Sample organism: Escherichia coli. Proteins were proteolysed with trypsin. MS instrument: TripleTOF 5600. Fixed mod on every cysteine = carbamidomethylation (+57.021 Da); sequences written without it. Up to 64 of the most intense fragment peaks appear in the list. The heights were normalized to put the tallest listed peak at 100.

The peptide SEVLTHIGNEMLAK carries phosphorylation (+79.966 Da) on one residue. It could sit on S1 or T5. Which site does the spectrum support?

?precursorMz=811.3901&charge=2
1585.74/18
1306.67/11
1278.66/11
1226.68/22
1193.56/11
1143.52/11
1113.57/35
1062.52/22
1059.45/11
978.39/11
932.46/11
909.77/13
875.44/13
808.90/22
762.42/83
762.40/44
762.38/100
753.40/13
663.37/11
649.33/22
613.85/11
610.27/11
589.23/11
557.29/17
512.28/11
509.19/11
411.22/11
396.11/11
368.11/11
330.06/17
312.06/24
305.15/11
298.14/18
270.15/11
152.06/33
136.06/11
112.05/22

There is a fit between b4 at 509.19, y10++ at 557.29 and y10 at 1113.57 and S1, and none between b4 at 509.19, y10++ at 557.29 and y10 at 1113.57 and T5. The modification sits at S1, so the peptide is S[Phospho]EVLTHIGNEMLAK.

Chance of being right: 0.99
Interpreted peaks: b3-H3PO4 298.14, b3 396.11, b4-H3PO4 411.22, b4 509.19, b5-H3PO4 512.28, y10++ 557.29, b6-H3PO4 649.33, y12++ 663.37, y7 762.38, prec-H3PO4++ 762.40, b7-H3PO4 762.42, b10-H3PO4 1062.52, y10 1113.57, b11-H3PO4 1193.56